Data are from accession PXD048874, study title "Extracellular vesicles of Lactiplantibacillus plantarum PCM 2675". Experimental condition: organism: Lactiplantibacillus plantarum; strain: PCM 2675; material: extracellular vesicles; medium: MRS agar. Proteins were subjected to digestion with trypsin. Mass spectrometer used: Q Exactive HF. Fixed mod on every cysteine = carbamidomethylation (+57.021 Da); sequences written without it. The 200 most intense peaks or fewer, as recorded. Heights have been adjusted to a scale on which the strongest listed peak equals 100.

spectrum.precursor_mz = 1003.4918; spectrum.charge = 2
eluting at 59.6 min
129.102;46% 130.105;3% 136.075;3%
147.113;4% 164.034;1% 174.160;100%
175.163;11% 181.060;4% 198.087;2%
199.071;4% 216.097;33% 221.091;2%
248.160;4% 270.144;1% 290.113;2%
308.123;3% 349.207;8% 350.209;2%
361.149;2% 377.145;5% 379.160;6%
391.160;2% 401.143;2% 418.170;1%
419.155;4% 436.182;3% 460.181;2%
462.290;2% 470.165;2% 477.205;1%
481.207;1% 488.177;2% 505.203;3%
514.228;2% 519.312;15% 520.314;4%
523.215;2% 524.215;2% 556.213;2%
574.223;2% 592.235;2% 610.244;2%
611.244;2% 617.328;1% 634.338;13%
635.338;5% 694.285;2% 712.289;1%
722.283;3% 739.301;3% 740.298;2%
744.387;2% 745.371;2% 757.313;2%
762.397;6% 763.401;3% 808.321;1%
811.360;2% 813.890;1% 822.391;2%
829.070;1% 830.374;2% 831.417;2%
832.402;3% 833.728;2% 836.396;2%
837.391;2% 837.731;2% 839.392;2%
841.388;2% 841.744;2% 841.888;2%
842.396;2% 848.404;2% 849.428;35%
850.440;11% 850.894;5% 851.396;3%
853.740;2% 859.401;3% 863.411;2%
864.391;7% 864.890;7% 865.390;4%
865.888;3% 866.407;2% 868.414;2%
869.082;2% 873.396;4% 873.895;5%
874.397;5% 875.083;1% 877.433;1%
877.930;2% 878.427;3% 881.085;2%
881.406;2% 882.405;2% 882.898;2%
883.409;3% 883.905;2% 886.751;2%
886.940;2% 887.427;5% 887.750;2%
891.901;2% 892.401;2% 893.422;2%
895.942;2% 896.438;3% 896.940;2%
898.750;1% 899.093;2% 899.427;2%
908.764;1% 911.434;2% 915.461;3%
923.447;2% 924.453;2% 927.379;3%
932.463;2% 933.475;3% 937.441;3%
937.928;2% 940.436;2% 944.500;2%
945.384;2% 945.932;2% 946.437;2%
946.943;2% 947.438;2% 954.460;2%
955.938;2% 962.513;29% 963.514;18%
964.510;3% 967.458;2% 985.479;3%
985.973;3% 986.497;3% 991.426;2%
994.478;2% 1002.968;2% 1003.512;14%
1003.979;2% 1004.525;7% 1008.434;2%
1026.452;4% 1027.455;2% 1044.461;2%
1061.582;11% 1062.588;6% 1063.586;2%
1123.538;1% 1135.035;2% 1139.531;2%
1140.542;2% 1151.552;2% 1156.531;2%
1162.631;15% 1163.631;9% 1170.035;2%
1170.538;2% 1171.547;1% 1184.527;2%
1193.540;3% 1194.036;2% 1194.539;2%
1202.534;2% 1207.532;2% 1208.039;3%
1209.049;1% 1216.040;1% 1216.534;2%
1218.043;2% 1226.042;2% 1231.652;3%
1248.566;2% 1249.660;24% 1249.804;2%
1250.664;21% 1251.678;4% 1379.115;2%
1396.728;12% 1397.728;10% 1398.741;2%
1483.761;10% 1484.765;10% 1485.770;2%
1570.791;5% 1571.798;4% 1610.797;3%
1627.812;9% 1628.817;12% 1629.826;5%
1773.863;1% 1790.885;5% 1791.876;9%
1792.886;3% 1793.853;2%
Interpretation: SQYGSSFSTVLSQN(deam)GLTTK (0.99)
Mods: deamidation on N14; Formula: C86H136N22O33; Calculated mass: 2004.9640 Da; Error: +2.5 ppm; Intensity explained: 57%; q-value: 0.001; Source protein: Foldase protein PrsA 1 (prsA1, Q88X05); Measured neutral mass: 2004.969 Da; Order not shown by the fragments: S1-Q2
Peak annotations:
m/z 147.113: y1
m/z 248.160: y2
m/z 349.207: y3
m/z 462.290: y4
m/z 519.312: y5
m/z 634.338: y6
m/z 762.397: y7
m/z 849.428: y8
m/z 962.513: y9
m/z 1061.582: y10
m/z 1162.631: y11
m/z 1249.660: y12
m/z 1396.728: y13
m/z 1483.761: y14
m/z 1570.791: y15
m/z 1627.812: y16
m/z 1790.885: y17
m/z 895.942: y17(2+)
m/z 216.097: b2
m/z 379.160: b3
m/z 436.182: b4
m/z 523.215: b5
m/z 610.244: b6
m/z 757.313: b7
m/z 945.384: b9
m/z 1044.461: b10
m/z 129.102: y1-H2O
m/z 744.387: y7-H2O
m/z 745.371: y7-NH3
m/z 831.417: y8-H2O
m/z 832.402: y8-NH3
m/z 944.500: y9-H2O
m/z 1231.652: y12-H2O
m/z 1610.797: y16-NH3
m/z 1773.863: y17-NH3
m/z 886.940: y17-H2O(2+)
m/z 887.427: y17-NH3(2+)
m/z 198.087: b2-H2O
m/z 199.071: b2-NH3
m/z 361.149: b3-H2O
m/z 418.170: b4-H2O
m/z 419.155: b4-NH3
m/z 505.203: b5-H2O
m/z 592.235: b6-H2O
m/z 739.301: b7-H2O
m/z 927.379: b9-H2O
m/z 1026.452: b10-H2O
m/z 1139.531: b11-H2O
m/z 994.478: p-H2O(2+)
m/z 221.091: internal-YG
m/z 290.113: internal-YGS-H2O
m/z 308.123: internal-YGS
m/z 136.075: Imm-Y
m/z 130.105: y1-H2O iso1
m/z 350.209: y3 iso1
m/z 520.314: y5 iso1
m/z 611.244: b6 iso1
m/z 635.338: y6 iso1
m/z 740.298: b7-H2O iso1
m/z 763.401: y7 iso1
m/z 896.438: y17(2+) iso1
m/z 896.940: y17(2+) iso2
m/z 963.514: y9 iso1
m/z 964.510: y9 iso2
m/z 1027.455: b10-H2O iso1
m/z 1062.588: y10 iso1
m/z 1063.586: y10 iso2
m/z 1140.542: b11-H2O iso1
m/z 1163.631: y11 iso1
m/z 1250.664: y12 iso1
m/z 1251.678: y12 iso2
m/z 1397.728: y13 iso1
m/z 1398.741: y13 iso2
m/z 1484.765: y14 iso1
m/z 1485.770: y14 iso2
m/z 1571.798: y15 iso1
m/z 1628.817: y16 iso1
m/z 1629.826: y16 iso2
m/z 1791.876: y17 iso1
m/z 1792.886: y17 iso2